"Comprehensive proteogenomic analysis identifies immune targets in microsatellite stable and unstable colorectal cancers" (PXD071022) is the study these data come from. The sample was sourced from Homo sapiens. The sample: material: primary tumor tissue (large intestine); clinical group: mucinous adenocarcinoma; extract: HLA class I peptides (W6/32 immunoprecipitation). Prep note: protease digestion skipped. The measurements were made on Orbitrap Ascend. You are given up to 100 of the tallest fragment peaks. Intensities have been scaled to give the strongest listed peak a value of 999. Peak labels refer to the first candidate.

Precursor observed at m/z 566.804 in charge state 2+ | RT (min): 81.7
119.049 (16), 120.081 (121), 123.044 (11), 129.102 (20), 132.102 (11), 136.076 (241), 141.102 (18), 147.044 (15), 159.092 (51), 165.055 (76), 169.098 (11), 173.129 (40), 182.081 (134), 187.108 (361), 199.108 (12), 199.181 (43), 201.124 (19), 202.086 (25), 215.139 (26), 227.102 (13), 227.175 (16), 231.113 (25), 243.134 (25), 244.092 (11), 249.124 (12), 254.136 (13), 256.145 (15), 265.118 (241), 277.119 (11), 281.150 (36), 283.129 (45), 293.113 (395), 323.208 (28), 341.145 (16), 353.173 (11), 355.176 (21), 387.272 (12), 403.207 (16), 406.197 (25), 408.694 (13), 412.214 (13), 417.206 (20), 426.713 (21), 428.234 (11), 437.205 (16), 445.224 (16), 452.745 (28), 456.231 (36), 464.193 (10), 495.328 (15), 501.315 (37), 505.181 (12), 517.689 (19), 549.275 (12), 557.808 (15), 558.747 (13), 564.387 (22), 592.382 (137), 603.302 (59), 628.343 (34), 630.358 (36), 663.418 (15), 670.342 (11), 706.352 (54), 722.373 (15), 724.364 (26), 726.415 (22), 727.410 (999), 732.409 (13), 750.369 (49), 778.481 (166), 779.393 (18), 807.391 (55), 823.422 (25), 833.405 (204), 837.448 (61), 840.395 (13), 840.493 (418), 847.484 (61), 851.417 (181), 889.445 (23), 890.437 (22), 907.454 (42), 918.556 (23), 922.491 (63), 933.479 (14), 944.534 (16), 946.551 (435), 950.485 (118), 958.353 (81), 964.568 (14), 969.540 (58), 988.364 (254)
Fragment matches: 387.272: y(3) +IRV, 501.315: y(4) +N, 630.358: y(5) +E, 727.410: y(6) +P, 840.493: y(7) +L, 969.540: y(8) +E, 293.113: b(2) +YE, 406.197: b(3) +L, 265.118: a(2), 341.145: PEN internal, 136.076: imm Y
First choice: YELPENIRV
Probability correct: 99%
Alternatives: none
Modified residues: none
Calculated monoisotopic mass: 1131.5924 Da
Share of listed intensity explained: 39%
Bonds covered: 6 of 8
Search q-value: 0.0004
Source protein: Splicing factor C9orf78 (C9orf78, Q9NZ63)
Protein positions: 147-155
Precursor neutral mass: 1131.593 Da
Further peaks fit a co-eluting peptide: APWPPKGLVPA (2+, m/z 566.83): 169.098: b(2), 187.108: y(2), 355.176: b(3), 778.481: y(8), 847.484: b(8), 946.551: b(9), 964.568: y(9)